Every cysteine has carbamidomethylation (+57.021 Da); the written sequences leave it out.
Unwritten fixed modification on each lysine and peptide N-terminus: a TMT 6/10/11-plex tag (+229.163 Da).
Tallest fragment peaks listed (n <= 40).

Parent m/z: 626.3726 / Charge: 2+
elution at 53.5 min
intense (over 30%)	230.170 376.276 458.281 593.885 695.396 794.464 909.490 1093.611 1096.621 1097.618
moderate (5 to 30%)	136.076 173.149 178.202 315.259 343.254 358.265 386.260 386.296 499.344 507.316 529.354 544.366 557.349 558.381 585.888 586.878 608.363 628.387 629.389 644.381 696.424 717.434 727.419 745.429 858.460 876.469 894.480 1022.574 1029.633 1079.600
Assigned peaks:
| m/z | ion |
|---|---|
| 376.28 | y1 |
| 507.32 | y2 |
| 608.36 | y3 |
| 695.40 | y4 |
| 794.46 | y5 |
| 909.49 | y6 |
| 343.25 | b1 |
| 458.28 | b2 |
| 557.35 | b3 |
| 644.38 | b4 |
| 745.43 | b5 |
| 876.47 | b6 |
| 358.27 | y1-H2O |
| 727.42 | b5-H2O |
| 858.46 | b6-H2O |
| 315.26 | a1 |
| 529.35 | a3 |
| 717.43 | a5 |
| 230.17 | intact tag |
Proposed peptides:
1. LDVSTMK	confident, 99%
PTMs: only the fixed ones
Chemical formula: C49[13C]8H100N10[15N]2O16S
Theoretical neutral mass: 1250.7310 Da
Mass error: -0.3 ppm
Cleavages seen: 6 of 6
From protein: Cytidine monophosphate-N-acetylneuraminic acid hydroxylase (Cmah, Q61419)
Measured neutral mass: 1250.731 Da
Residues the ladder does not order: none

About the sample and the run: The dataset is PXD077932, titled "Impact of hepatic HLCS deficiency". The sample analysed here came from Mus musculus. Sample details: run type: fraction series; material: liver; genotype: Hlcs floxed; time: 24 h fasted; tmt mix: eGFP-injected control and iCre-injected Hlcs liver knockout; fraction: 9. Proteins were cut into peptides with trypsin. Setup: Orbitrap Fusion Lumos, HCD.